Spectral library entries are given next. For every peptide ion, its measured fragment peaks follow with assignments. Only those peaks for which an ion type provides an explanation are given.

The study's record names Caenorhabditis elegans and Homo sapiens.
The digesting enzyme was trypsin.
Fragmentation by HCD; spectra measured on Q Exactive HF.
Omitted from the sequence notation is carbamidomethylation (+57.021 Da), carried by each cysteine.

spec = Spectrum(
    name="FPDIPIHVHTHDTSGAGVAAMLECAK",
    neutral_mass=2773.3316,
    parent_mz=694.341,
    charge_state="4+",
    msms={201.123: (53, "y2-NH3"), 211.144: (15, "IP internal"), 213.087: (30, "PD internal"), 215.141: (35, "LE-CO internal"), 217.135: (26, "a2"), 218.150: (21, "y2"), 243.135: (15, "LE internal"), 245.129: (20, "b2"), 326.171: (22, "PDI internal"), 360.154: (45, "b3"), 378.180: (55, "y3"), 473.240: (25, "b4"), 489.213: (20, "y4-H2O"), 507.219: (52, "y4"), 552.269: (21, "b15+++"), 594.956: (30, "b17+++"), 620.309: (87, "y5"), 705.351: (16, "b12++"), 751.347: (81, "y6"), 818.895: (20, "b15-H2O++"), 822.387: (71, "y7"), 827.901: (19, "b15++"), 828.402: (21, "b15++ iso1"), 863.411: (28, "b16++"), 882.927: (22, "b17-H2O++"), 891.934: (100, "b17++"), 893.425: (56, "y8"), 941.463: (33, "b18++"), 976.986: (18, "b19++")}
)
Probability: 0.99